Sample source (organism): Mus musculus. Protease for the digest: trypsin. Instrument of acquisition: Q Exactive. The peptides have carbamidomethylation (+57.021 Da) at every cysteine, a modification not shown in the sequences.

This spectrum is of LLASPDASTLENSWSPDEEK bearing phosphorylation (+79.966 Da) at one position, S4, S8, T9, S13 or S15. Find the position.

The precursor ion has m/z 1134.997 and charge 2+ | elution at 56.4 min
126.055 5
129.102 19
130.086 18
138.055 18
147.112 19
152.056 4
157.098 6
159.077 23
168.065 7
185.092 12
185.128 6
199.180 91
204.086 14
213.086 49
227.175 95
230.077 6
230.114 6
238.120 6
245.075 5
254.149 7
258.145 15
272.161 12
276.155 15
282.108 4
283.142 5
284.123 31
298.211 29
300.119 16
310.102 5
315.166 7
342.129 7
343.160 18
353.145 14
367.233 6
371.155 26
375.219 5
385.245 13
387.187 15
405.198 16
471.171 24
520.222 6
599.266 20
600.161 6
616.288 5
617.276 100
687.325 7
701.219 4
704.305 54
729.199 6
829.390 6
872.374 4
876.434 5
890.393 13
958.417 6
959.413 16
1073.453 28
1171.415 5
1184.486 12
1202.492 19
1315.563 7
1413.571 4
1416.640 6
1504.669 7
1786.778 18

Looking at y6+ at 704.305 and y7+ at 890.393, the match is with S13, not with S15. Ion evidence (y9+ at 1171.415 and y11+ at 1413.571) fits S13, not T9. S13 accounts for y9+ at 1171.415 and y11+ at 1413.571, which S8 cannot do. The peptide is LLASPDASTLENS(+79.97)WSPDEEK, with the modification on S13.

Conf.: 0.95
Peaks accounted for:
ion	m/z
y1-H2O+	129.102
y1-NH3+	130.086
y1+	147.112
int SP-CO	157.098
int AS	159.077
int SP	185.092
int LA	185.128
a2+	199.180
int PD	213.086
b2+	227.175
int DE	245.075
int LAS-H2O	254.149
y2-H2O+	258.145
int LAS	272.161
y2+	276.155
int SPD-H2O	282.108
int PDA	284.123
b3+	298.211
int SPD	300.119
int PDE	342.129
b4-H2O+	367.233
int ASPD	371.155
b4+	385.245
y3-H2O+	387.187
y3+	405.198
int PDEE	471.171
y4+	520.222
y5-H2O+	599.266
y5+	617.276
y6+	704.305
y7-H2O+	872.374
y7+	890.393
y8-H3PO4+	959.413
y9-H3PO4+	1073.453
y9+	1171.415
y10-H3PO4+	1202.492
y11-H3PO4+	1315.563
y11+	1413.571
y12-H3PO4+	1416.640
y16-H3PO4+	1786.778